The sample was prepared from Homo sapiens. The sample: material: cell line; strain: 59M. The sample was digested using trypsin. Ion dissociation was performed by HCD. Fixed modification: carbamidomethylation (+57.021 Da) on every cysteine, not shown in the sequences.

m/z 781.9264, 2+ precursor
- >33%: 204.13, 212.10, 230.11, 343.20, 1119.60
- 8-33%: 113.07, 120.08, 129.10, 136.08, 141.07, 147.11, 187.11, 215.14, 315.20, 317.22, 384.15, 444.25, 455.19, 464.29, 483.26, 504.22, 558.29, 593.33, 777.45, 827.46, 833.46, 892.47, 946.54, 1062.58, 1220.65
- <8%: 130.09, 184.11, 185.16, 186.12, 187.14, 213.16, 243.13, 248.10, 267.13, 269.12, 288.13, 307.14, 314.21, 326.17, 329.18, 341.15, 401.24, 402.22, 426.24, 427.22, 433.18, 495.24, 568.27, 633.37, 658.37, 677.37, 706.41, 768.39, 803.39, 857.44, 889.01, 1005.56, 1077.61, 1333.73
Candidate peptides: {"[+43.0058]-SVLTGGLDALEFIGK": "very strong, 99%"}
Molecular formula: C70H115N17O23
Calculated monoisotopic mass: 1561.8352 Da
Precursor error: +2.0 ppm
Protein: Protein NOXP20 (FAM114A1, Q8IWE2)
Location: 222-236
Organism: Homo sapiens
Residues the ladder does not order: S1-V2
What each peak is: 147.11 y(1), 204.13 y(2), 317.22 y(3), 464.29 y(4), 593.33 y(5), 706.41 y(6), 777.45 y(7), 892.47 y(8), 1005.56 y(9), 1062.58 y(10), 1119.60 y(11), 1220.65 y(12), 1333.73 y(13), 230.11 b(2), 343.20 b(3), 444.25 b(4), 558.29 b(6), 857.44 b(9), 129.10 y(1)-H2O, 130.09 y(1)-NH3, 186.12 y(2)-H2O, 187.11 y(2)-NH3, 658.37 y(13)-H2O 2+, 212.10 b(2)-H2O, 426.24 b(4)-H2O, 483.26 b(5)-H2O, 768.39 b(8)-H2O, 315.20 a(3), 185.16 internal-VL-CO, 187.14 internal-LT-CO, 213.16 internal-VL, 215.14 internal-LT, 243.13 internal-LE, 314.21 internal-VLT, 329.18 internal-LTGG, 120.08 immonium F